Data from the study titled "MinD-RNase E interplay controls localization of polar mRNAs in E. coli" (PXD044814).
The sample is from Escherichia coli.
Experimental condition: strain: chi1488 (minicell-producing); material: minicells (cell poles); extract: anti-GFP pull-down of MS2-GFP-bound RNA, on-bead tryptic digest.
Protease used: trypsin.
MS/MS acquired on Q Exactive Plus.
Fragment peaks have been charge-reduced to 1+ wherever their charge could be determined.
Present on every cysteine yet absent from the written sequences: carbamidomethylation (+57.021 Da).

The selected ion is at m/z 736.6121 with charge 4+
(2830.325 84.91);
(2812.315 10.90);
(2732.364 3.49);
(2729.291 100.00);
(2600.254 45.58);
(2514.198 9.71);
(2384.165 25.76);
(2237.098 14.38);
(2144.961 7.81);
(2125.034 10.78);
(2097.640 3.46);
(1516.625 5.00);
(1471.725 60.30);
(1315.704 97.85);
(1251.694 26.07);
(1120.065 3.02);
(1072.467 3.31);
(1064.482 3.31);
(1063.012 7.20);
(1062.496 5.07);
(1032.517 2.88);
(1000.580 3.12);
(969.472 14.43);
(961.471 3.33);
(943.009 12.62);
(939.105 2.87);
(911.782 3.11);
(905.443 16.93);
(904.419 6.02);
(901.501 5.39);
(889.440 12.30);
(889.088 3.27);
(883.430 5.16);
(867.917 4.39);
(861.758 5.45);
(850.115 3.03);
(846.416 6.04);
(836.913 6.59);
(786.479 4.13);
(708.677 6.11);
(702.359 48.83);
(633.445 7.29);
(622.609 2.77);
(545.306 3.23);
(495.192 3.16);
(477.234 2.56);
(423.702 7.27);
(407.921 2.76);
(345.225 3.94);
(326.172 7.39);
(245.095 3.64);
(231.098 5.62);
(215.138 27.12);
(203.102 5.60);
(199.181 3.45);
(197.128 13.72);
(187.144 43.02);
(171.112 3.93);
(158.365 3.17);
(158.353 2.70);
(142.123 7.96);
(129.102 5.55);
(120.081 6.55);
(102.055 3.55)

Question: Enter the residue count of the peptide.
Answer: The peptide has 25 residues.

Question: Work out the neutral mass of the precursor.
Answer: (m/z − 1.00728) × 4 = 2942.419 Da.

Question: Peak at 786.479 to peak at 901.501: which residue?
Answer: The spacing comes out at 115.022. That corresponds to aspartate (D), residue mass 115.027.

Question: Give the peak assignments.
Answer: 2729.291 y23 | 1315.704 y12 | 2830.325 y24 | 2600.254 y22 | 187.144 a2 | 215.138 b2 | 1251.694 y12-CH4SO | 2384.165 y20 | 905.443 y16++ | 969.472 y17++ | 2237.098 y19 | 197.128 b2-H2O | 2812.315 y24-H2O | 326.172 b3-H2O | 836.913 y15++ | 120.081 imm F | 708.677 y18+++ | 231.098 int TE | 203.102 int TE-CO | 901.501 y8 | 786.479 y7 | 345.225 y3 | 171.112 int AV | 245.095 int PM[Oxidation] | 102.055 imm E | 545.306 y5 | 495.192 int HNQD | 1000.580 y9 | 477.234 int SEFL

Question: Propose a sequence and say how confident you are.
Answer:
1) ITESEFLWQHNQDPM[Oxidation]AVDKLAEGIR - 99%

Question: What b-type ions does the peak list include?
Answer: b2.

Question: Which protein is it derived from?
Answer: Transaldolase B (talB, P0A871), residues 276 to 300.